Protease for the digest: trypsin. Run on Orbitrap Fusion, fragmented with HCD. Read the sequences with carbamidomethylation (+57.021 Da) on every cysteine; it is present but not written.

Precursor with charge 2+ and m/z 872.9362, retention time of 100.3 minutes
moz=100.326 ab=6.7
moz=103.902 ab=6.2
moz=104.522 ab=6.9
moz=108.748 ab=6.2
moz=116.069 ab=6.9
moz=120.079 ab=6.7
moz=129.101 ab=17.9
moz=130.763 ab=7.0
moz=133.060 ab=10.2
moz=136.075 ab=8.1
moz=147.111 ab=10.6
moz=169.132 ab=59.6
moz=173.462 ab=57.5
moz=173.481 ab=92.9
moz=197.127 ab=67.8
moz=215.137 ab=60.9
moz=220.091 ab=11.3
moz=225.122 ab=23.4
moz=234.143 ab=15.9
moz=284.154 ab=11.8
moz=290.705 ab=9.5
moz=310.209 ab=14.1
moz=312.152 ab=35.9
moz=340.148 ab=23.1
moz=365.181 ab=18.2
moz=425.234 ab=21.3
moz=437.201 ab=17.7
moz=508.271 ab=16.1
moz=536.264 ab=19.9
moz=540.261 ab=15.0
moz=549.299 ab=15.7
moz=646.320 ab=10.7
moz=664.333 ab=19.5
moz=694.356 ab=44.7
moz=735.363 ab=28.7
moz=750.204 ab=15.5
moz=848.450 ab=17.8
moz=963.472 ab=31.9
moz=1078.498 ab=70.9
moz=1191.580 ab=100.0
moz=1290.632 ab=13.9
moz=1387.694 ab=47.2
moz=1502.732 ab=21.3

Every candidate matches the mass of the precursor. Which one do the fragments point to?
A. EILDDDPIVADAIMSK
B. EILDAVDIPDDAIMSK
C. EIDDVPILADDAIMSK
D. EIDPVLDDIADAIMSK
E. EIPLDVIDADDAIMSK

Select D (EIDPVLDDIADAIMSK).

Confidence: very strong
Annotation: 129.101 [y1-H2O], 147.111 [y1], 169.132 [internal-PV-CO], 197.127 [internal-PV], 215.137 [a2], 225.122 [b2-H2O], 234.143 [y2], 310.209 [internal-PVL], 312.152 [internal-DPV], 340.148 [b3-H2O], 365.181 [y3], 425.234 [internal-IDPV], 437.201 [b4-H2O], 536.264 [b5-H2O], 540.261 [internal-PVLDD], 549.299 [y5], 646.320 [y6-H2O], 664.333 [y6], 694.356 [y13++], 735.363 [y7], 848.450 [y8], 963.472 [y9], 1078.498 [y10], 1191.580 [y11], 1290.632 [y12], 1387.694 [y13], 1502.732 [y14]